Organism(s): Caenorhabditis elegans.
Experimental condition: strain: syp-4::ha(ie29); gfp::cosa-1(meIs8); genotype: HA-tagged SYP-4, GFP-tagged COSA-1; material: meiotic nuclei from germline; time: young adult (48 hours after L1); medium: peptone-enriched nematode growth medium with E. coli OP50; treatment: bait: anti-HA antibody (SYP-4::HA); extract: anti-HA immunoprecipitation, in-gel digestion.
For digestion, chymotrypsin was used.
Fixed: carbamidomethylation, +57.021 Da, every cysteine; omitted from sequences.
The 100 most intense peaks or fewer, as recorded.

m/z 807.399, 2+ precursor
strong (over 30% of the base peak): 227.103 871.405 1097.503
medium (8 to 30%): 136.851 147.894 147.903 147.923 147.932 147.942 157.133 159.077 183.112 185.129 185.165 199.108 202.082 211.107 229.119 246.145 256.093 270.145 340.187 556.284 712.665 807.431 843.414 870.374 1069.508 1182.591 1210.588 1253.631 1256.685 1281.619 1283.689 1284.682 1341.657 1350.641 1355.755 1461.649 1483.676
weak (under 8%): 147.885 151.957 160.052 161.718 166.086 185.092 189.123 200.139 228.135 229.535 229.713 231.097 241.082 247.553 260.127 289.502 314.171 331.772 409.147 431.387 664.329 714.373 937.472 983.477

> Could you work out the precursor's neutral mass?
The value is 1612.783 Da, the product of (m/z − 1.00728) and 2.

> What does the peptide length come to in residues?
14 residues.

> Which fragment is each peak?
246.145 -> y2; 228.135 -> b2; 556.284 -> b5; 871.405 -> b7; 1097.503 -> b9; 1210.588 -> b10; 1281.619 -> b11; 229.119 -> y2-NH3; 1483.676 -> y13-NH3; 211.107 -> b2-NH3; 1350.641 -> b12-H2O; 200.139 -> a2; 843.414 -> a7; 1069.508 -> a9; 1182.591 -> a10; 1253.631 -> a11; 314.171 -> int(ELA); 340.187 -> int(PEL)

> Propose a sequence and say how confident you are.
LNGDRWEPELASNL
Match probability: 99%

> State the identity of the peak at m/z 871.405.
What appears at m/z 871.405 is b7, namely the first 7 residues (LNGDRWE), charge 1+.